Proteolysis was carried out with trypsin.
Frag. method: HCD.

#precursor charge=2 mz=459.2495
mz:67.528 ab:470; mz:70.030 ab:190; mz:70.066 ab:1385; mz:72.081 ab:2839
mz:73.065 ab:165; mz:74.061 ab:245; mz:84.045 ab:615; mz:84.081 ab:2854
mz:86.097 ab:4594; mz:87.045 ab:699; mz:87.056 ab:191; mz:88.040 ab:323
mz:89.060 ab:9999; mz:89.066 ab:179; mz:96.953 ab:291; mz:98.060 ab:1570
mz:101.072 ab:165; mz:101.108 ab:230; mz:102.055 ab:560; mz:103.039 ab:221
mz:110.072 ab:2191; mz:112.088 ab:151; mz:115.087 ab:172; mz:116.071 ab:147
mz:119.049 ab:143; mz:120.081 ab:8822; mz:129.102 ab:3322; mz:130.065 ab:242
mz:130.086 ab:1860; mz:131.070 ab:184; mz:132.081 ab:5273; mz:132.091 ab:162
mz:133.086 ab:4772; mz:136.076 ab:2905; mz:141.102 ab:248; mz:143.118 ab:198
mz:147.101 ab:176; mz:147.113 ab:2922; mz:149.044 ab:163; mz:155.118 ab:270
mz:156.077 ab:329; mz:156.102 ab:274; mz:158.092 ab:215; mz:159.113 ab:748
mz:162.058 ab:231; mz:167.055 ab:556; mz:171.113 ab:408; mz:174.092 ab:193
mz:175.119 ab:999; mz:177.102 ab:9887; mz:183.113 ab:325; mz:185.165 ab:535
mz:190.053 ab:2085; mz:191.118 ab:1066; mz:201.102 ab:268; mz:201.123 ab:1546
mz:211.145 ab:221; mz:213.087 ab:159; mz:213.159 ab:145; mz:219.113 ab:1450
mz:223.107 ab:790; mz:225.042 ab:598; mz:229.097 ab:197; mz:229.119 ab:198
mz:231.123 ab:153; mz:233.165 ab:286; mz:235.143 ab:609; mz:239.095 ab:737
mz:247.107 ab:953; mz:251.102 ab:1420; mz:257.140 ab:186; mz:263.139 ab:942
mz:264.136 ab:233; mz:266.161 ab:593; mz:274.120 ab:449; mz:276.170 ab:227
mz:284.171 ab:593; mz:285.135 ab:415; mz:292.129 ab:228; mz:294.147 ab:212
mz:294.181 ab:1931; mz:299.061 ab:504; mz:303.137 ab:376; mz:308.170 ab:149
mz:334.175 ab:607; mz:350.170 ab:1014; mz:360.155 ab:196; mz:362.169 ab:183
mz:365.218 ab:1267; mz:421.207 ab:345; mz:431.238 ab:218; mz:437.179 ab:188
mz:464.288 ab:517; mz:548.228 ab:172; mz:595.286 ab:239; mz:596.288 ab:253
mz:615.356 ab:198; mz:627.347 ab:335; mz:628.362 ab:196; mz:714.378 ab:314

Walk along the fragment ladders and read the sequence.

A precursor at m/z 459.2495 with charge 2+ means a neutral mass of 916.484 Da.

y-ion series, C-terminus onward, starting at 19.018 (water plus a proton):
y1 147.113: +128.095 = K
y2 284.171: +137.058 = H
y3 431.238: +147.067 = F
y5 615.356: +184.118 = possibly A + L/I (order not shown)
Last y -> MH+ (whole peptide): 302.14 = an unread stretch

The b-ion series, read from the N-terminus, with a start of 1.007 (one proton):
b1 190.053: +189.046 = M(+15.99) with the terminal +42.01
b2 303.137: +113.084 = L/I

From these steps alone: [Acetyl]-M[Oxidation]L[184.118]FHK. Mass does not tell L from I, so L stands for either.

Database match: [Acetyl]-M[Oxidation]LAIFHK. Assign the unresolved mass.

Gap 184.118 -> AI (184.121)
Whole peptide: calculated 916.484 Da, measured 916.484.

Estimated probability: 99%
Fragment matches:
147.113,y1
284.171,y2
431.238,y3
615.356,y5
190.053,b1
303.137,b2
129.102,y1-H2O
130.086,y1-NH3
266.161,y2-H2O
162.058,a1
84.081,Imm-K-NH3
86.097,Imm-L/I
101.108,Imm-K
110.072,Imm-H
120.081,Imm-F